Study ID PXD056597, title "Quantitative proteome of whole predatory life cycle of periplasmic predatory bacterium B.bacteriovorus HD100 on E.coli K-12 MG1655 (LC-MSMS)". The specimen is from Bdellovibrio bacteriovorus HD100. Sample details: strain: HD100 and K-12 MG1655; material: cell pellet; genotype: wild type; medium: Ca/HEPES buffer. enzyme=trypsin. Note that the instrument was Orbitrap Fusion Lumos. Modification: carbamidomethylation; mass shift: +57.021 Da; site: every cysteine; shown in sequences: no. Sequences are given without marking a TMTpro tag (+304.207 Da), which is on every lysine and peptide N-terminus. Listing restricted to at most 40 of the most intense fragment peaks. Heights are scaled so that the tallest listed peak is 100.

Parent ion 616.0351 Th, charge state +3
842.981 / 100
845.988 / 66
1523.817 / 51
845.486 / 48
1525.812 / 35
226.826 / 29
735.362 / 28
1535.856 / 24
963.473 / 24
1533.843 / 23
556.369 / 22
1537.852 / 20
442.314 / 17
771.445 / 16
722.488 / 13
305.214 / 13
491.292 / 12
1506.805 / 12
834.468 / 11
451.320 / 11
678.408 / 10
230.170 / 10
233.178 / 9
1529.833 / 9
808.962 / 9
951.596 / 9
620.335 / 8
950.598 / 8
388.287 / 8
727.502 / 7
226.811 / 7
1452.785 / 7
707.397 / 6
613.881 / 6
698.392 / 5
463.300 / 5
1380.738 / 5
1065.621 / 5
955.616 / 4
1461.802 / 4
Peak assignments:
  305.214 whole tag
  442.314 y(2)++
  451.320 y(1)
  463.300 a(1)
  491.292 b(1)
  556.369 y(4)++
  613.881 y(5)++
  620.335 b(2)
  678.408 y(6)++
  698.392 b(6)++
  735.362 b(3)
  963.473 b(5)
Suggested sequence: WEDLDKK
Reliability: high
Modifications: only the fixed ones; Chemical formula: C66[13C]21H139N13[15N]6O23; Explained intensity: 23%; From protein: Molybdopterin oxidoreductase, iron-sulfur binding subunit (hmoA, Q6MML9); Position in protein: 173-179